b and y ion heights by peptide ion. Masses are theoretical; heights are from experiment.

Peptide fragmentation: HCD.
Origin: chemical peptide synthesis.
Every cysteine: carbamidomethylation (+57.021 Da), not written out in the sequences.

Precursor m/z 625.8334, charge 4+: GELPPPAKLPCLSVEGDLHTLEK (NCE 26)
147.113,"400"[y1] 187.071,"2700"[b2] 276.155,"200"[y2]
300.155,"1400"[b3] 314.177,"100"[y5++] 370.719,"800"[y6++]
389.239,"200"[y3] 397.208,"400"[b4] 456.743,"300"[y8++]
490.287,"200"[y4] 521.264,"400"[y9++] 533.268,"400"[y14+++]
570.798,"300"[y10++] 614.314,"600"[y11++] 627.346,"200"[y5]
669.691,"1200"[y18+++] 670.856,"200"[y12++] 702.042,"6001"[y19+++]
734.393,"10000"[y20+++] 740.430,"300"[y6] 772.087,"300"[y21+++]
799.398,"600"[y14++] 823.435,"600"[b16++] 855.940,"200"[y15++]
912.479,"600"[y8] 1004.033,"800"[y18++] 1041.521,"800"[y9]
1052.559,"500"[y19++] 1140.589,"200"[y10] 1597.789,"200"[y14]

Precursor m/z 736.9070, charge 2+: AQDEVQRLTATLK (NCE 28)
147.113,"10000"[y1] 200.103,"3701"[b2] 260.197,"6299"[y2]
315.130,"1700"[b3] 361.245,"5000"[y3] 414.204,"400"[b7++]
432.282,"3401"[y4] 444.173,"2000"[b4] 515.324,"1100"[y9++]
521.270,"2100"[b9++] 533.329,"2200"[y5] 543.241,"900"[b5]
556.788,"1400"[b10++] 579.846,"9702"[y10++] 607.312,"5000"[b11++]
637.359,"2900"[y11++] 646.413,"700"[y6] 663.854,"400"[b12++]
671.299,"300"[b6] 701.388,"1500"[y12++] 802.515,"1200"[y7]
827.401,"1400"[b7] 930.573,"2400"[y8] 940.485,"3101"[b8]
1029.641,"1801"[y9] 1041.532,"3401"[b9] 1112.569,"4900"[b10]
1158.684,"1000"[y10] 1213.617,"7598"[b11] 1273.711,"3899"[y11]
1326.701,"7798"[b12]

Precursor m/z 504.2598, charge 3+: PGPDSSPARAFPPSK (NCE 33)
147.113,"3799"[y1] 155.081,"3601"[b2] 234.145,"1300"[y2]
331.198,"1801"[y3] 367.161,"1300"[b4] 428.250,"7300"[y4]
433.212,"400"[b9++] 468.730,"1100"[b10++] 485.777,"1100"[y9++]
529.293,"400"[y10++] 542.265,"4500"[b11++] 572.809,"3799"[y11++]
590.791,"1400"[b12++] 630.323,"3999"[y12++] 678.849,"4099"[y13++]
707.360,"10000"[y14++] 970.547,"2700"[y9] 1057.579,"500"[y10]
1083.522,"500"[b11] 1144.611,"500"[y11] 1259.638,"500"[y12]

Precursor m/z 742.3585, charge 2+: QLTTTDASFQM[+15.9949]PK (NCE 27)
147.113,"100"[y1] 242.150,"4600"[b2] 244.166,"2500"[y2]
343.198,"1801"[b3] 391.201,"3000"[y3] 519.260,"1500"[y4]
520.740,"300"[y9++] 621.787,"300"[y11++] 660.320,"300"[b6]
666.328,"2200"[y5] 731.357,"200"[b7] 753.360,"5000"[y6]
824.397,"4500"[y7] 939.424,"6899"[y8] 1040.472,"6602"[y9]
1141.519,"4900"[y10] 1242.567,"10000"[y11] 1355.651,"700"[y12]

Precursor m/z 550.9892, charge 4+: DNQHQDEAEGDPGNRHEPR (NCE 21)
230.077,"600"[b2] 272.172,"700"[y2] 321.502,"1000"[y8+++]
369.644,"700"[b6++] 378.851,"200"[y10+++] 421.866,"1100"[y11+++]
434.165,"3000"[b7++] 445.545,"1801"[y12+++] 469.684,"2600"[b8++]
481.749,"10000"[y8++] 488.559,"300"[y13+++] 495.195,"200"[b4]
534.205,"2800"[b9++] 539.263,"1000"[y9++] 562.716,"400"[b10++]
567.774,"8599"[y10++] 569.587,"200"[y15+++] 615.274,"500"[y16+++]
620.229,"2000"[b11++] 632.295,"6699"[y11++] 643.928,"600"[b17+++]
657.960,"800"[y17+++] 667.813,"4700"[y12++] 732.335,"400"[y13++]
738.280,"400"[b6] 789.848,"100"[y14++] 867.323,"1200"[b7]
938.360,"900"[b8] 1239.451,"100"[b11]

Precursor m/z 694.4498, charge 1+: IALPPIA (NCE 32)
185.128,"300"[b2] 203.139,"200"[y2] 298.213,"200"[b3]
300.192,"1300"[y3] 395.265,"200"[b4] 397.245,"10000"[y4]
492.318,"200"[b5] 510.329,"200"[y5]